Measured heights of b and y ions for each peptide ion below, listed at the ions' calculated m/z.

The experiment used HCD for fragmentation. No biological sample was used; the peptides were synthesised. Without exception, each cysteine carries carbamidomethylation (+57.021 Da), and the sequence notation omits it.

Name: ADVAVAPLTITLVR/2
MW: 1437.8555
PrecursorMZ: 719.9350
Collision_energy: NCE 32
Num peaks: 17
175.119 5 y1
187.071 3 b2
286.140 48 b3
357.177 48 b4
387.271 1 y3
456.245 15 b5
456.797 7 y8++
488.319 3 y4
492.316 2 y9++
527.282 4 b6
601.403 3 y5
702.451 6 y6
815.535 3 y7
912.588 100 y8
983.625 65 y9
1082.693 22 y10
1153.730 11 y11

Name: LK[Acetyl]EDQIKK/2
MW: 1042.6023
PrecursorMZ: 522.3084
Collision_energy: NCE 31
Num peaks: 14
147.113 20 y1
275.208 24 y2
284.197 44 b2
388.292 4 y3
413.239 8 b3
465.766 56 y7++
516.350 7 y4
528.266 4 b4
631.377 15 y5
656.325 14 b5
760.420 100 y6
769.409 8 b6
897.504 1 b7
930.525 27 y7

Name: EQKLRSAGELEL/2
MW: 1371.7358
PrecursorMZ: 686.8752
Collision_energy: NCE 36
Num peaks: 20
132.102 20 y1
258.108 10 b2
261.145 6 y2
371.714 4 b6++
374.229 1 y3
435.743 3 b8++
499.287 3 b4
500.265 13 b9++
556.807 6 b10++
621.328 4 b11++
655.389 7 b5
742.421 18 b6
813.458 6 b7
870.479 15 b8
874.463 13 y8
987.547 17 y9
999.522 100 b9
1112.606 25 b10
1115.642 22 y10
1241.648 14 b11

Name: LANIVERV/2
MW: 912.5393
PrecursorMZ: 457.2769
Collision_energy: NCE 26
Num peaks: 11
118.086 11 y1
185.128 40 b2
274.187 4 y2
299.171 35 b3
365.216 5 y6++
403.230 23 y3
412.255 5 b4
502.298 85 y4
615.382 31 y5
729.425 100 y6
800.462 43 y7

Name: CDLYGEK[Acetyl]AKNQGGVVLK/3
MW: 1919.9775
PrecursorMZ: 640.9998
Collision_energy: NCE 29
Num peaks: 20
147.113 18 y1
260.197 21 y2
276.065 90 b2
359.265 9 y3
389.149 58 b3
471.790 5 y9++
507.309 5 y10++
552.212 2 b4
572.377 12 y6
592.362 18 y11++
656.883 8 y12++
685.394 100 y13++
700.435 6 y7
766.925 91 y14++
814.478 15 y8
823.467 52 y15++
880.981 18 y16++
979.419 2 b8
1013.610 7 y10
1369.780 2 y13

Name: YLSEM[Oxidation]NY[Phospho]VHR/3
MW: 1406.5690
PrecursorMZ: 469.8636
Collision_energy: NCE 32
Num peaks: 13
175.119 73 y1
277.155 30 b2
312.178 73 y2
327.642 3 y4++
384.663 15 y5++
411.246 63 y3
458.181 62 y6++
522.702 15 y7++
566.218 100 y8++
622.760 21 y9++
654.276 42 y4
768.319 62 y5
915.354 21 y6

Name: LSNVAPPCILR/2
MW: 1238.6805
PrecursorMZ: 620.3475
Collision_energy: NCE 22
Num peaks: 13
201.123 2 b2
315.166 13 b3
378.215 9 y6++
413.734 2 y7++
414.235 24 b4
485.272 35 b5
520.289 3 y9++
563.805 1 y10++
658.370 3 y5
755.423 100 y6
826.460 48 y7
925.529 5 y8
1039.572 2 y9

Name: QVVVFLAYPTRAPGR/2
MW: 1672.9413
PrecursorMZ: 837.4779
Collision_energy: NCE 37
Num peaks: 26
175.119 39 y1
228.134 100 b2
327.203 74 b3
329.193 23 y3
377.720 6 y7++
400.230 20 y4
426.271 24 b4
459.251 4 y8++
494.770 6 y9++
551.312 11 y10++
573.340 16 b5
624.846 11 y11++
674.380 14 y12++
686.424 5 b6
723.914 24 y13++
754.432 26 y7
757.461 3 b7
773.449 11 y14++
917.495 17 y8
920.524 2 b8
988.532 28 y9
1248.685 21 y11
1274.726 6 b11
1347.753 12 y12
1446.822 7 y13
1499.837 6 b14